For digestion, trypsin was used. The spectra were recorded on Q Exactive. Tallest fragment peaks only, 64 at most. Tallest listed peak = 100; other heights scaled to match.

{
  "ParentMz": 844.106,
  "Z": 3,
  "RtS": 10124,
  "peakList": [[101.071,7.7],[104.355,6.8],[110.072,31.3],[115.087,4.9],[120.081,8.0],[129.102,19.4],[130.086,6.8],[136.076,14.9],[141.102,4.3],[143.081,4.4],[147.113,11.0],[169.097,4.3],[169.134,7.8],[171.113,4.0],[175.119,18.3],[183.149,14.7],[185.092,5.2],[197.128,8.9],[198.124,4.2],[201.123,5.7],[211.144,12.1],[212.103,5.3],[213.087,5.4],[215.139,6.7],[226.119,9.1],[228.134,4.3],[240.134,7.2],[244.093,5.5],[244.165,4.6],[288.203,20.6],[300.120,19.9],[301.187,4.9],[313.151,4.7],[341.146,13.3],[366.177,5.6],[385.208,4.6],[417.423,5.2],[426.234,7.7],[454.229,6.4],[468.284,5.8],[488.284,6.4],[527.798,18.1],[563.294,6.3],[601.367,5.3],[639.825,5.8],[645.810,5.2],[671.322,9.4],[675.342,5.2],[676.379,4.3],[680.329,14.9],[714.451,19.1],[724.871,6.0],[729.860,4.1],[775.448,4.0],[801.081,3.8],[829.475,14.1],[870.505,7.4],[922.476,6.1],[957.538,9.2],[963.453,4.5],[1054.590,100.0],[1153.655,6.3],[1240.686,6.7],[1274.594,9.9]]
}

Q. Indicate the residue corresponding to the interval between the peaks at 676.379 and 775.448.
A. A gap of 99.069 fits valine (V), residue mass 99.068.

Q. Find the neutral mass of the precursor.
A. Evaluating 3 × (m/z − 1.00728) gives 2529.296 Da.

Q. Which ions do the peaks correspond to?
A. y1 = 175.12 | y2 = 288.20 | y4 = 488.28 | y5 = 601.37 | y5++ = 301.19 | y6 = 714.45 | y7 = 829.48 | y8 = 957.54 | y9 = 1054.59 | y9++ = 527.80 | y10 = 1153.66 | y11 = 1240.69 | b2 = 211.14 | b4 = 426.23 | b5 = 563.29 | b6 = 676.38 | b7 = 775.45 | b8 = 922.48 | b12++ = 645.81 | b13-H2O++ = 680.33 | b14-H2O++ = 729.86 | a2 = 183.15 | int. VP-CO = 169.13 | int. VP = 197.13 | int. PQ-CO = 198.12 | int. PN = 212.10 | int. PQ = 226.12 | int. QD = 244.09 | int. PNT = 313.15 | int. PQD = 341.15 | int. PQDL = 454.23 | immonium Q = 101.07 | immonium H = 110.07

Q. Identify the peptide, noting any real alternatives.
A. LPNTHLVM(+15.99)HGSSSVPQDLLAEIR
P(correct): 99%

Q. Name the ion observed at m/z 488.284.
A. The identity of the m/z 488.284 peak is y4: the last 4 residues (AEIR), charge 1+.

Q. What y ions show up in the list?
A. y1, y2, y4, y5, y6, y7, y8, y9, y10 and y11.

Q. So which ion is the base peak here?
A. The ion y9 gives the peak at m/z 1054.590; it corresponds to the last 9 residues (PQDLLAEIR), charge 1+.

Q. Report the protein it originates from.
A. Fructose-1,6-bisphosphate aldolase (fba, A0ABR4R8W4), residues 224 to 246.